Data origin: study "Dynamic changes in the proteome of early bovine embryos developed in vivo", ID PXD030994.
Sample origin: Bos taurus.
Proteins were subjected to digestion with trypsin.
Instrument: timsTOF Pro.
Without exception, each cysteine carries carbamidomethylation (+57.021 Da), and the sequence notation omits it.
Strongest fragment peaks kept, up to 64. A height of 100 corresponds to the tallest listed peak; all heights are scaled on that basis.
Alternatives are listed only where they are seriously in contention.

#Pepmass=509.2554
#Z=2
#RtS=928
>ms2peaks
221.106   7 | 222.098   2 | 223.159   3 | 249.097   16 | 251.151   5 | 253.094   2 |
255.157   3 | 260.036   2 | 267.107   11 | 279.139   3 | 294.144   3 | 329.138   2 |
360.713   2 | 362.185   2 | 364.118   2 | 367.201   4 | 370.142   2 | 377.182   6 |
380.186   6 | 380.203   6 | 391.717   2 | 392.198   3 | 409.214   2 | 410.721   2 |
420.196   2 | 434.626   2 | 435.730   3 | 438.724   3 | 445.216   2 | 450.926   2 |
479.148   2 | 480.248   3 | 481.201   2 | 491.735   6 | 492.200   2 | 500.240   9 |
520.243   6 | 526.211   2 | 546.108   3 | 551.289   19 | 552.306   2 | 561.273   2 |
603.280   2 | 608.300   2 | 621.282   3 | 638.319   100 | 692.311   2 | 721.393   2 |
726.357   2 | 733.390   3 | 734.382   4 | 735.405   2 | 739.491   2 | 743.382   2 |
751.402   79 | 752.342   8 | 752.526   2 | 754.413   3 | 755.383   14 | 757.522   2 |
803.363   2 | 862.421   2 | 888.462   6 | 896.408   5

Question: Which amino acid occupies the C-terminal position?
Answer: Arginine [R].

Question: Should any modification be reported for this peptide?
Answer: No, none.

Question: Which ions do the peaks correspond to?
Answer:
* 638.319 = y6+
* 751.402 = y7+
* 551.289 = y5+
* 249.097 = b2-H2O+
* 267.107 = b2+
* 500.240 = p-H2O++
* 380.186 = b3+
* 888.462 = y8+
* 520.243 = b5-H2O+
* 367.201 = y7-H2O++
* 734.382 = y7-NH3+
* 480.248 = y4+
* 435.730 = y8-H2O++
* 621.282 = y6-NH3+
* 733.390 = y7-H2O+
* 409.214 = y3+
* 362.185 = b3-H2O+

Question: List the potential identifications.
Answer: EHLSAAFSR [0.99]

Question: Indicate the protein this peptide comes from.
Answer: GSPT1 protein (GSPT1, A7YWL9), residues 57 to 65.

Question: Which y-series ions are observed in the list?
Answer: y3, y4, y5, y6, y7 and y8.